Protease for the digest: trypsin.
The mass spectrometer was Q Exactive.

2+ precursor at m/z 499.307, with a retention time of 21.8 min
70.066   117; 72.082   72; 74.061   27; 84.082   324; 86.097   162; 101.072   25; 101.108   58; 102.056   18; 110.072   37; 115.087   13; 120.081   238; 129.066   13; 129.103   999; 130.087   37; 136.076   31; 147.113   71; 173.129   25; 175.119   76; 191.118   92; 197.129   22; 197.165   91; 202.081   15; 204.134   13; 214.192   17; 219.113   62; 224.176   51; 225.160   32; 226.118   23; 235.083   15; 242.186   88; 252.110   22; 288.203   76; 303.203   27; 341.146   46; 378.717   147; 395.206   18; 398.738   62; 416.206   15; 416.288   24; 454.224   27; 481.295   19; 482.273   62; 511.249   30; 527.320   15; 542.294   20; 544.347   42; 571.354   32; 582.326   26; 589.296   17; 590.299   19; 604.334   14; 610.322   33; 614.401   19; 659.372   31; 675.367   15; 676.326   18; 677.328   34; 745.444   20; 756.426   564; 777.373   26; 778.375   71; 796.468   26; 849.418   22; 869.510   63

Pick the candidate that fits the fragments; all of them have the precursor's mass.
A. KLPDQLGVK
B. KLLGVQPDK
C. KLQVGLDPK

A, peptide KLPDQLGVK. Matched b and y ions per candidate: 10 for A, 5 for B and 5 for C.

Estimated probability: 0.99
Peak annotations: 129.103: y1-H2O | 756.426: y7 | 84.082: K-NH3 immonium | 86.097: L/I immonium | 378.717: y7^2 | 70.066: P immonium | 242.186: b2 | 72.082: V immonium | 147.113: y1 | 869.510: y8 | 101.108: a1 | 224.176: b2-H2O | 341.146: internal PDQ | 544.347: y5 | 130.087: y1-NH3 | 610.322: internal PDQLGV | 225.160: b2-NH3 | 659.372: y6 | 511.249: internal PDQLG | 303.203: y3 | 454.224: internal LPDQ | 582.326: b5 | 101.072: Q immonium | 416.288: y4 | 214.192: a2 | 527.320: y5-NH3